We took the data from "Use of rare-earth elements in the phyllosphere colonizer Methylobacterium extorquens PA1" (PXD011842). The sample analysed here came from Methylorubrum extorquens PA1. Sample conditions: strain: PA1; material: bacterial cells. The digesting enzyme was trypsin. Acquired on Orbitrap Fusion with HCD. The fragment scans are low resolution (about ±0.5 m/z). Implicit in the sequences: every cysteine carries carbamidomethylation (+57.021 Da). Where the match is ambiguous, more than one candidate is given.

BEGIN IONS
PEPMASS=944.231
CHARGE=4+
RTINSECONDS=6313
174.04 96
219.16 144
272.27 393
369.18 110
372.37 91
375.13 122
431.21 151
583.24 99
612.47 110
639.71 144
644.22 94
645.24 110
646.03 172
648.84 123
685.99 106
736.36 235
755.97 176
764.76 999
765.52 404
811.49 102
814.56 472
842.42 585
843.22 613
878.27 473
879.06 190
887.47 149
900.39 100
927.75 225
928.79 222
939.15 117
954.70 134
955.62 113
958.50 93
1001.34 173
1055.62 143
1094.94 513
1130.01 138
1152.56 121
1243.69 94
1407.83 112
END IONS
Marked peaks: y2+ at 272.27; y5+ at 612.47; y9+ at 954.70; y10+ at 1055.62; y15++ at 736.36; y16++ at 764.76; y18++ at 842.42; y19++ at 878.27; y20++ at 927.75; y21++ at 1001.34; b6+ at 645.24; b16++ at 887.47; b22++ at 1152.56
Proposed peptide: TTAEEIWNDTQGQLDAFVAGVGTGGTVTGVGEVLKPR (0.90)
Modified residues: none
Monoisotopic mass: 3772.8908 Da
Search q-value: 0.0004
Observed mass: 3772.895 Da
Residues the ladder does not order: T1-I6, W7-A16, G20-V21, T23-V27, G29-E32, V33-K35, P36-R37